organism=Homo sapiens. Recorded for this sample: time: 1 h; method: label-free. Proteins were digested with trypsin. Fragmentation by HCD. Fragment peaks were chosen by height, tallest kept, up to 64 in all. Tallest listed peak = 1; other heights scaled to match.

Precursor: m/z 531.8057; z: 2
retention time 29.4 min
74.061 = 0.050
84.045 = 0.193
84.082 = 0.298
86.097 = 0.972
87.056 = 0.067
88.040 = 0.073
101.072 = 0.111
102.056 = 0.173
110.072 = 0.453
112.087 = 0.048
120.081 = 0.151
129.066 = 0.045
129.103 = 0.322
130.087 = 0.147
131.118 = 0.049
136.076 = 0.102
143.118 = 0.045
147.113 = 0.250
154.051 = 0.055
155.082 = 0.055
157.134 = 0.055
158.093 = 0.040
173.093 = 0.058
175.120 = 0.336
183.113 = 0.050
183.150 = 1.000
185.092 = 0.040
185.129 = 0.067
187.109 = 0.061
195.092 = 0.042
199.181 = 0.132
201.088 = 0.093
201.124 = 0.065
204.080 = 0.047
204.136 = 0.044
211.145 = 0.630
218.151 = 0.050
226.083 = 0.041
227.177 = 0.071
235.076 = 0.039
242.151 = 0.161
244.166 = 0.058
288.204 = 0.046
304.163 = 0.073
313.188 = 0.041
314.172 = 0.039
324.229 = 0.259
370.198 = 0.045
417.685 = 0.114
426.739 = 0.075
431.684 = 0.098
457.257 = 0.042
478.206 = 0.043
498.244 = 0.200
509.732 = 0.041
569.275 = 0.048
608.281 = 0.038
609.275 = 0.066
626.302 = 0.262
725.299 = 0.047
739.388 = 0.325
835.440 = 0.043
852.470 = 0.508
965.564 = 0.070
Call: PILLQGHER
Confidence: firm
Molecular formula: C47H79N15O13 | Theoretical neutral mass: 1061.5982 Da | Matched intensity: 67% | Bond coverage: 7 of 8 | Taxon: Homo sapiens | Neutral mass: 1061.597 Da | Stretches of unproven order: G6-H7
Matched peaks: 175.120 = y1, 304.163 = y2, 498.244 = y4, 626.302 = y5, 739.388 = y6, 370.198 = y6++, 852.470 = y7, 426.739 = y7++, 965.564 = y8, 211.145 = b2, 324.229 = b3, 158.093 = y1-NH3, 609.275 = y5-NH3, 835.440 = y7-NH3, 183.150 = a2, 199.181 = internal IL-CO, 227.177 = internal IL, 242.151 = internal LQ, 84.045 = imm E-H2O, 86.097 = imm L/I, 101.072 = imm Q, 102.056 = imm E, 110.072 = imm H, 112.087 = imm R-NH3